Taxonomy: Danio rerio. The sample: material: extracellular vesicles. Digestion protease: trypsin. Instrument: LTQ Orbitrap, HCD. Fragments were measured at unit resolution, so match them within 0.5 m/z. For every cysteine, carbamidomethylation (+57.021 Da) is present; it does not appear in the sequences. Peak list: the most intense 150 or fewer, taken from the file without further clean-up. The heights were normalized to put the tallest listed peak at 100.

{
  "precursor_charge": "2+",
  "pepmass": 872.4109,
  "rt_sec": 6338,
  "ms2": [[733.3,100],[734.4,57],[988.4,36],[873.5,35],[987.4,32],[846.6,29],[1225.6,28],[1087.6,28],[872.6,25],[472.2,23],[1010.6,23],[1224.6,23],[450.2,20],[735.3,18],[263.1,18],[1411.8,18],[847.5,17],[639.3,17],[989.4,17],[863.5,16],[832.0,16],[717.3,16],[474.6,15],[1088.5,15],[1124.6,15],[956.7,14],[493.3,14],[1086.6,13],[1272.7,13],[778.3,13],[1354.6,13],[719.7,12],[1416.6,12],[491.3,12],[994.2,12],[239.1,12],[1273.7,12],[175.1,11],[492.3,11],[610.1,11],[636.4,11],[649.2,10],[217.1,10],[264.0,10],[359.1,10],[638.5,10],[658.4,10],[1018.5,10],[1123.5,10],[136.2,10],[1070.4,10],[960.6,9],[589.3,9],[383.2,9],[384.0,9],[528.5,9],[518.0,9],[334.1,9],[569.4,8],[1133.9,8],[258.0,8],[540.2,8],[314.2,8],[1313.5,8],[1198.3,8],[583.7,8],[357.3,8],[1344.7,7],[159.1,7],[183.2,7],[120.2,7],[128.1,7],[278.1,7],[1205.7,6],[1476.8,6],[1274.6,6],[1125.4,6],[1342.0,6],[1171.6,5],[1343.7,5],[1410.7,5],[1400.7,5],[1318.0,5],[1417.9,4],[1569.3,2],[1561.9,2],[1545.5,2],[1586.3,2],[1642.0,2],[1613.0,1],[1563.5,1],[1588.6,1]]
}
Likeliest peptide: FDAGETNYLPWQFR
ID confidence: confident, 99%
Mods: none | Chemical formula: C82H110N20O23 | Precursor error: +1.1 ppm | Share of listed intensity explained: 31% | Protein match: Myogenesis-regulating glycosidase (myorg, A0AC58IAA0) | Species: Danio rerio | Residues the ladder does not order: F1-D2, G4-E5, Q12-F13
Assigned peaks:
y5 733.3
y5 isotope 734.4
y6 846.6
y9 1224.6
y3 450.2
b7 735.3
b2 263.1
y6 isotope 847.5
prec-H2O²⁺ 863.5
b7-H2O 717.3
y1 175.1
y4 636.4
y8 1123.5
Imm-Y 136.2
b3 334.1
Imm-W 159.1
y11 1410.7